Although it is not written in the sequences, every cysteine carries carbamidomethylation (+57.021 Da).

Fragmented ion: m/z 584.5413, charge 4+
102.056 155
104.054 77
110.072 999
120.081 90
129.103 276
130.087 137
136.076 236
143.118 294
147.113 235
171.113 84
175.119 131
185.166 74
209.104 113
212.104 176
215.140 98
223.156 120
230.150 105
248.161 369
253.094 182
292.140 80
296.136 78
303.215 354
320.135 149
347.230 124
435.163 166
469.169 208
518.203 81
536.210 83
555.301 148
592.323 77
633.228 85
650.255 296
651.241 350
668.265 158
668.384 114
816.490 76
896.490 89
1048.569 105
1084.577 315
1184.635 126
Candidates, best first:
1) QAHDTDPNLSAHTMLENLVTK, probability 90%
Calculated monoisotopic mass: 2334.1274 Da
Share of listed intensity explained: 64%
Cleavages seen: 6 of 20
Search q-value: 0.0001
Source protein: DUF5940 domain-containing protein (HMPREF9195_01244, A0AA87TGM3)
Location: 173-193
Ion assignments:
102.056 155 E immonium
104.054 77 M immonium
110.072 999 H immonium
120.081 90 none
129.103 276 y1-H2O
130.087 137 y1-NH3
136.076 236 none
143.118 294 none
147.113 235 y1
171.113 84 none
175.119 131 none
185.166 74 none
209.104 113 internal-AH
212.104 176 internal-PN
215.140 98 none
223.156 120 none
230.150 105 y2-H2O
248.161 369 y2
253.094 182 internal-HD
292.140 80 none
296.136 78 internal-SAH
303.215 354 none
320.135 149 b3-NH3
347.230 124 y3
435.163 166 b4-NH3
469.169 208 internal-HDTD
518.203 81 none
536.210 83 b5-NH3
555.301 148 none
592.323 77 none
633.228 85 none
650.255 296 b6-H2O
651.241 350 b6-NH3
668.265 158 b6
668.384 114 none
816.490 76 y7
896.490 89 none
1048.569 105 y9
1084.577 315 none
1184.635 126 none

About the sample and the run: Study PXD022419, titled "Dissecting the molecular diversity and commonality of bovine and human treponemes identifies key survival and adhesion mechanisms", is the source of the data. Experimental condition: organism: Treponema sp. T19; material: cell pellet. For digestion, trypsin was used. Measurements were performed with Q Exactive as the instrument.